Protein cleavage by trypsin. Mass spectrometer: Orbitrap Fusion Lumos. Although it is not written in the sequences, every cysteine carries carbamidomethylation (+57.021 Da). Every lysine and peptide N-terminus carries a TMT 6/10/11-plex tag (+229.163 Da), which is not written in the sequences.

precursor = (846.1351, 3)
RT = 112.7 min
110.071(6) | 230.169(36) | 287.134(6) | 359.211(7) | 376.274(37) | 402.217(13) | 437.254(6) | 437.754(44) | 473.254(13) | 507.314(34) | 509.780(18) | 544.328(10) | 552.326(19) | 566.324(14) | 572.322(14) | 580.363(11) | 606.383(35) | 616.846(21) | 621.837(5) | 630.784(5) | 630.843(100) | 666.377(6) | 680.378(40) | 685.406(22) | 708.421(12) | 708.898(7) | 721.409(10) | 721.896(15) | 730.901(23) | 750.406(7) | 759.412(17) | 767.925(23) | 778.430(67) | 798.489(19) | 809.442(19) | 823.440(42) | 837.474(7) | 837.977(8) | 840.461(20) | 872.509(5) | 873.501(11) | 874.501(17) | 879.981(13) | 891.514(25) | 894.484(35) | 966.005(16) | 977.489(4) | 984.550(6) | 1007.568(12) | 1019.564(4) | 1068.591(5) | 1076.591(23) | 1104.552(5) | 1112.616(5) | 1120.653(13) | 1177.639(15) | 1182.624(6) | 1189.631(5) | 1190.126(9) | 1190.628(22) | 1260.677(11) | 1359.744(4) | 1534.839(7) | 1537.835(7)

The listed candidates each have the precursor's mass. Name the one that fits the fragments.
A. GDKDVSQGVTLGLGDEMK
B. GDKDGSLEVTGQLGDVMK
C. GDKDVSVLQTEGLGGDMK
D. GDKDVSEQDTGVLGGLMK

It's B: GDKDGSLEVTGQLGDVMK. Matching the b and y ions to the spectrum gives 5 for A, 23 for B, 5 for C and 6 for D.

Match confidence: very strong
Assigned peaks:
mz,ion
376.274,y1
507.314,y2
606.383,y3
721.409,y4
778.430,y5
891.514,y6
1019.564,y7
1076.591,y8
1177.639,y9
402.217,b2
874.501,b4
437.754,b4^2
509.780,b6^2
566.324,b7^2
1260.677,b8
630.843,b8^2
1359.744,b9
680.378,b9^2
730.901,b10^2
759.412,b11^2
823.440,b12^2
879.981,b13^2
966.005,b15^2
873.501,y6-H2O
437.254,y6-H2O^2
621.837,b8-H2O^2
721.896,b10-H2O^2
750.406,b11-H2O^2
840.461,precursor-NH3^3
287.134,int(TGQ)
230.169,intact tag